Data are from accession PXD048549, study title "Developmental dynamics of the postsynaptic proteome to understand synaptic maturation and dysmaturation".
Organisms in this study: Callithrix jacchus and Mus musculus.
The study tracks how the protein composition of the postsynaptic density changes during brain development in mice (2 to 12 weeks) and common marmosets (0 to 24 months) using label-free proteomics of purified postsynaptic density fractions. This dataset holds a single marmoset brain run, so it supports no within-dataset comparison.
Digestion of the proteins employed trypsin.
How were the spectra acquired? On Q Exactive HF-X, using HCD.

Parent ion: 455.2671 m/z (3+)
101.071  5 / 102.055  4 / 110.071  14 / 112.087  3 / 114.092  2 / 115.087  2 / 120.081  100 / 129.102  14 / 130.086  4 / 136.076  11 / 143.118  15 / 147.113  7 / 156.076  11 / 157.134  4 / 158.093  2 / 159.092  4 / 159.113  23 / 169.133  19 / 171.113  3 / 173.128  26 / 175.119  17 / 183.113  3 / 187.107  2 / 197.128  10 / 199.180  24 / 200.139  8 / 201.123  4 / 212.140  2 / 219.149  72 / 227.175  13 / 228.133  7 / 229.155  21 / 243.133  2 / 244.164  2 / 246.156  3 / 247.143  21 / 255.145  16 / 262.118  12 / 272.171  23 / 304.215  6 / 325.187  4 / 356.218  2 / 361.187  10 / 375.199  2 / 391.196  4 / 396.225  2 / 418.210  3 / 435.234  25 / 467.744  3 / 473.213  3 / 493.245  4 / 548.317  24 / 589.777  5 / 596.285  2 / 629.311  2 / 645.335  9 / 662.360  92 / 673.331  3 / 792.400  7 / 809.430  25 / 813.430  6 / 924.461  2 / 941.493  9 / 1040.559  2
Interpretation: ILPVQAIRPGYH
Conf.: 90%
Molecular formula: C64H102N18O15 | Mass error: +1.7 ppm | Measured neutral mass: 1362.779 Da | Termini: one end was not made by the enzyme
Assignments:
  199.180 a2+
  110.071 imm H
  227.175 b2+
  156.076 y1+
  136.076 imm Y
  941.493 y8+
  813.430 y7+
  101.071 imm Q
  473.213 y4+
  112.087 imm R-NH3
  924.461 y8-NH3+
  1040.559 y9+
  629.311 y5+